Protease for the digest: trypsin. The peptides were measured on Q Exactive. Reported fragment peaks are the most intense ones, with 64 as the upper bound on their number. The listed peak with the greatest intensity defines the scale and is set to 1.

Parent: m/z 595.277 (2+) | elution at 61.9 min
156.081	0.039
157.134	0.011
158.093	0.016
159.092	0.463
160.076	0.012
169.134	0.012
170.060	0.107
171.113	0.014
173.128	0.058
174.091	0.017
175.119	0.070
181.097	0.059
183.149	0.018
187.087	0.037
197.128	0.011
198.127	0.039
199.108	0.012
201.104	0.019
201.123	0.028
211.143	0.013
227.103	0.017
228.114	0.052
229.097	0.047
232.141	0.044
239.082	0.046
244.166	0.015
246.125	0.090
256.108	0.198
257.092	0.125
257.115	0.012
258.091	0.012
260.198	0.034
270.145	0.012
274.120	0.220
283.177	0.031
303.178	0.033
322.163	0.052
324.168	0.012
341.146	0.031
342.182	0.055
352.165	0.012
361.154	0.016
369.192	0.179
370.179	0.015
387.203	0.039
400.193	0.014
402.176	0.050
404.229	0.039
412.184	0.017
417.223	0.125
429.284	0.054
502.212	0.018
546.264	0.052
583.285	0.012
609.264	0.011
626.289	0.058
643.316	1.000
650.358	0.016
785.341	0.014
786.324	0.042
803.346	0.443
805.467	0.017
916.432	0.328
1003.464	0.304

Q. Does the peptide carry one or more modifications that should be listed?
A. Yes, the peptide has carbamidomethylation on C4.

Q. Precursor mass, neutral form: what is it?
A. Using (m/z − 1.00728) × 2, the mass is 1188.539 Da.

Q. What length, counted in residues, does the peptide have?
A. A total of 10 residues.

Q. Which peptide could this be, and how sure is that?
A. WSLC(+57.02)PENAGR [0.99]

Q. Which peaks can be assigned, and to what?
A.
mz,ion
175.119,y1
232.141,y2
303.178,y3
417.223,y4
546.264,y5
643.316,y6
322.163,y6^2
803.346,y7
402.176,y7^2
916.432,y8
1003.464,y9
274.120,b2
387.203,b3
158.093,y1-NH3
400.193,y4-NH3
626.289,y6-NH3
785.341,y7-H2O
786.324,y7-NH3
256.108,b2-H2O
369.192,b3-H2O
246.125,a2
173.128,internal SL-CO
199.108,internal PE-CO
201.123,internal SL
227.103,internal PE
258.091,internal C(+57.02)P
341.146,internal PEN
361.154,internal SLC(+57.02)
412.184,internal PENA
159.092,imm. W

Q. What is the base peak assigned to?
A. The m/z 643.316 peak is y6, meaning the last 6 residues (PENAGR), charge 1+.